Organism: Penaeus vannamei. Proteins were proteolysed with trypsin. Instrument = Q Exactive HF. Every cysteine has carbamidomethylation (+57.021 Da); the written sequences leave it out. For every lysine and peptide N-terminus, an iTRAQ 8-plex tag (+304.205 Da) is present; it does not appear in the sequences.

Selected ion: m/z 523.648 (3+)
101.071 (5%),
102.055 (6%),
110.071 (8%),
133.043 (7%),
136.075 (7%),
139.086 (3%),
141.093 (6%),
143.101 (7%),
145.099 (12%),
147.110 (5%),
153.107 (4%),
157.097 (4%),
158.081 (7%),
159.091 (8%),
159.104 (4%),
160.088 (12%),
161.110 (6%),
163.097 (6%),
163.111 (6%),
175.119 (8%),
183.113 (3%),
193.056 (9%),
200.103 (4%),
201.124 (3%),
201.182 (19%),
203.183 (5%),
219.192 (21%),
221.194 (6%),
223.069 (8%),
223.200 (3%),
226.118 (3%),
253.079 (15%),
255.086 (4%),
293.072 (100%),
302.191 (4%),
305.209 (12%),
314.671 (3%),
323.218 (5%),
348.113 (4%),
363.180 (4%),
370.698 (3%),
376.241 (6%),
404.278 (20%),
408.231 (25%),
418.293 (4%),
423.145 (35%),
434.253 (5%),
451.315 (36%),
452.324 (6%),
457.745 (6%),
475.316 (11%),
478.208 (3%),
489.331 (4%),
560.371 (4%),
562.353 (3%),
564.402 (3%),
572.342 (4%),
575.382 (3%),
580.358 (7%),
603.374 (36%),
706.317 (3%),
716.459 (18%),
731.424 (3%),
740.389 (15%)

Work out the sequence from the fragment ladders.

The neutral mass is 1567.922 Da for the 3+ precursor at m/z 523.648.

For the y series, read from the C-terminus and start from water plus a proton (19.018):
y1 451.315: +432.297 = K(+304.21)
y2 580.358: +129.043 = E
y3 740.389: +160.031 = C(+57.02)
Taking the last y ion from MH+ leaves 828.54 = a gap, not read here

b ladder (N-terminus first), start = proton (1.007):
b1 404.278: +403.271 = V with the terminal +304.21
b2 475.316: +71.038 = A
b3 603.374: +128.058 = Q
b4 716.459: +113.085 = L/I

From b 716.459, y 740.389 and the neutral mass: 113.09 = L/I

Result: VAQLICEK, 1567.922 Da (calculated). Caveat: nothing in these steps tells L from I.

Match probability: 0.99
Peak identities:
101.071,Q immonium
102.055,E immonium
133.043,C(cam) immonium
305.209,whole tag
370.698,y3^2
404.278,b1
451.315,y1
475.316,b2
562.353,y2-H2O
575.382,a3
580.358,y2
603.374,b3
716.459,b4
740.389,y3